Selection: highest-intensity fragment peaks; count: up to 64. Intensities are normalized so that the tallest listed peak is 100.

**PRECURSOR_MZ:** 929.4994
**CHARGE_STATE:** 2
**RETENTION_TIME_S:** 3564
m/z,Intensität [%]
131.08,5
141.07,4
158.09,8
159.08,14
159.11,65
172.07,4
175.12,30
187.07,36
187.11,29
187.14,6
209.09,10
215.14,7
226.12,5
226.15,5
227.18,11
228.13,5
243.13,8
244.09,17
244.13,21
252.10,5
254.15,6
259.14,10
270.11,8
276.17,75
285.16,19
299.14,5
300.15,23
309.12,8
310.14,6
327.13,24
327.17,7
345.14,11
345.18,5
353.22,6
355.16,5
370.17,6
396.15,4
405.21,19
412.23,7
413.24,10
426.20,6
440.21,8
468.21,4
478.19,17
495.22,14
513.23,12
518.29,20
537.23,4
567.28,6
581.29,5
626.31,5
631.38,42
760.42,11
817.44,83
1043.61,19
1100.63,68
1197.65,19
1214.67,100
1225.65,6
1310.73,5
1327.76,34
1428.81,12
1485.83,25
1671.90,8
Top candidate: SVGEGTINGLLGELLETR, probability 99%
Elemental formula: C79H136N22O29
Calculated monoisotopic mass: 1856.9844 Da
Explained intensity: 83%
Cleavages seen: 15 of 17
Neutral mass: 1856.984 Da
Residues whose order the peaks leave open: S1-V2
Marked peaks:
- internal GT-CO, 131.08
- internal GT-H2O, 141.07
- y1-NH3, 158.09
- internal GT, 159.08
- a2, 159.11
- internal NG, 172.07
- y1, 175.12
- internal GE, 187.07
- b2, 187.11
- internal TI-CO, 187.14
- internal TI, 215.14
- b3-H2O, 226.12
- internal LL, 227.18
- internal IN, 228.13
- internal EL, 243.13
- internal GEG, 244.09
- b3, 244.13
- y2-NH3, 259.14
- y2, 276.17
- internal ING, 285.16
- internal LGE, 300.15
- internal GEGT, 345.14
- b4-H2O, 355.16
- y3, 405.21
- internal LLGE, 413.24
- b6-H2O, 513.23
- y4, 518.29
- b7-H2O, 626.31
- y5, 631.38
- y6, 760.42
- y7, 817.44
- y9, 1043.61
- y10, 1100.63
- y11-NH3, 1197.65
- y11, 1214.67
- y12-NH3, 1310.73
- y12, 1327.76
- y13, 1428.81
- y14, 1485.83
- y16, 1671.90

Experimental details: Fragmentation was done with HCD. The peptides are synthetic standards.